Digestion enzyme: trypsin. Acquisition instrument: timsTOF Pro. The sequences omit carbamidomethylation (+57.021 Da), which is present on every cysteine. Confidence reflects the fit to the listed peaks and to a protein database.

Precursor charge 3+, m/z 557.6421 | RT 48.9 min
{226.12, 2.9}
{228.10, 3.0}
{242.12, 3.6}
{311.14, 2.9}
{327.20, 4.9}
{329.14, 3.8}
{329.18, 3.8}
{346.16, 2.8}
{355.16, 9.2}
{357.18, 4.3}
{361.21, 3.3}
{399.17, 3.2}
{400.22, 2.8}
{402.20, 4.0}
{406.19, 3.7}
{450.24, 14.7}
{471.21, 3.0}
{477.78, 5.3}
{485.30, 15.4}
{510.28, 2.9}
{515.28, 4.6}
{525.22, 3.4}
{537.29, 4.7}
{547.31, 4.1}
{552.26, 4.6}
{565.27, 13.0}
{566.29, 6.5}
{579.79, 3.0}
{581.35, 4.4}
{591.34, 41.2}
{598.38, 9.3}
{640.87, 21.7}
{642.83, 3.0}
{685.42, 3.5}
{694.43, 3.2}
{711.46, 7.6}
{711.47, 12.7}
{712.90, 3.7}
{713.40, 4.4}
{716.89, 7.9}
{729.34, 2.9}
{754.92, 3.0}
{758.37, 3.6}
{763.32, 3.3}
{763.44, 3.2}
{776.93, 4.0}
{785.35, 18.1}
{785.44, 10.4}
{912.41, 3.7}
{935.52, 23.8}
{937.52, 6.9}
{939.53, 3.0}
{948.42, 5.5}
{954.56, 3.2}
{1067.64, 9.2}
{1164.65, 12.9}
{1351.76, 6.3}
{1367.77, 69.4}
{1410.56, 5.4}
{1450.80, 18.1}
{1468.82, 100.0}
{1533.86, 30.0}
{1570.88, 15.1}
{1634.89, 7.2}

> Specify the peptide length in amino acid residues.
Peptide length = 15 residues.

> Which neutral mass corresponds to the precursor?
In daltons, 1669.904, from (m/z − 1.00728) × 3.

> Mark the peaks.
int. VNI at 327.20, int. IQD at 357.18, y8++ at 477.78, y4+ at 485.30, y5-NH3+ at 581.35, y10++ at 591.34, y5+ at 598.38, y11++ at 640.87, y6-NH3+ at 694.43, y6+ at 711.46, y14-NH3++ at 776.93, y14++ at 785.44, y8-NH3+ at 937.52, y8+ at 954.56, y9+ at 1067.64, y10-NH3+ at 1164.65, y12+ at 1367.77, y13-H2O+ at 1450.80, y13+ at 1468.82

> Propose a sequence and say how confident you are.
TTTSVNIQDLLPGRR
Reliability: 99%

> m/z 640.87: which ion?
m/z 640.87 is identified as y11++, representing the last 11 residues (VNIQDLLPGRR), charge 2+.

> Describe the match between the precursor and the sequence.
Error in ppm: -4.0 (calculated m/z 557.6443).